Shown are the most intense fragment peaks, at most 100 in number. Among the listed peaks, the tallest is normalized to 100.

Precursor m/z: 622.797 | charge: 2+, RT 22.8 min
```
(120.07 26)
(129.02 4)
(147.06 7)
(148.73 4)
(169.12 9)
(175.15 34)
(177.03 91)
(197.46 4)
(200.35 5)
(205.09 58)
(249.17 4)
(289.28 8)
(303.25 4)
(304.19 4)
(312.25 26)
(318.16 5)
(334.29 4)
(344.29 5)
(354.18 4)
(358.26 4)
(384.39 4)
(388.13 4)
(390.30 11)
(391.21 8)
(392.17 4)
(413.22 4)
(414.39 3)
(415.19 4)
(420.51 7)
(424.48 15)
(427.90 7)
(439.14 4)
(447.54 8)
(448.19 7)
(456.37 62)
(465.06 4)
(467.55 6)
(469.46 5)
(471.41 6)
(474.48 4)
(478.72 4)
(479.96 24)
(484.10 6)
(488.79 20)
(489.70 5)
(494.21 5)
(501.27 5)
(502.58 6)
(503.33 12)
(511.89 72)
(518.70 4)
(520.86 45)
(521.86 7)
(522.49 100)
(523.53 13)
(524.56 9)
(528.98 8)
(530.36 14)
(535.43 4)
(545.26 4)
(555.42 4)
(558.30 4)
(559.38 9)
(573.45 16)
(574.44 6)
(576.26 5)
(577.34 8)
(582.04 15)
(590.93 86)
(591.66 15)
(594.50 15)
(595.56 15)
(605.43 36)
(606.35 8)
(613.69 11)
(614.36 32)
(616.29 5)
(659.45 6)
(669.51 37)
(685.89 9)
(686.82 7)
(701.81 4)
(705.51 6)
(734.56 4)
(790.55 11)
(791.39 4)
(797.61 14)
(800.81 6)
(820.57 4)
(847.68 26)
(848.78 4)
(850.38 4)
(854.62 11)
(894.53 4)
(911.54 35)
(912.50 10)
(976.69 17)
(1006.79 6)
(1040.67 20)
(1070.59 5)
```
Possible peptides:
1. GFEGGQM[Oxidation]PLHR (99%)
Formula: C53H81N17O16S
Theoretical neutral mass: 1243.5768 Da
Share of listed intensity explained: 47%
Backbone bonds with an ion: 10 of 10
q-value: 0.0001
Organism: Methylorubrum extorquens
Observed mass: 1243.579 Da
Order not fixed by the main ion series: none
Marked peaks:
175.15 → y1
312.25 → y2
522.49 → y4
669.51 → y5
797.61 → y6
854.62 → y7
911.54 → y8
456.37 → y8(2+)
1040.67 → y9
520.86 → y9(2+)
594.50 → y10(2+)
205.09 → b2
334.29 → b3
448.19 → b5
576.26 → b6
820.57 → b8
1070.59 → b10
894.53 → y8-17
558.30 → b6-18
559.38 → b6-17
177.03 → a2
613.69 → p-18(2+)
120.07 → immonium F
523.53 → y4 iso1
912.50 → y8 iso1

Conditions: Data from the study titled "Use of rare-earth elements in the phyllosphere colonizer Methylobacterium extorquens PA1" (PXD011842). The sample material stems from Methylorubrum extorquens PA1. Sample details: strain: PA1; material: bacterial cells. The peptides result from digestion with trypsin. MS2 spectra: HCD, acquired on Orbitrap Fusion. Low-resolution MS/MS; allow 0.5 m/z on fragment masses.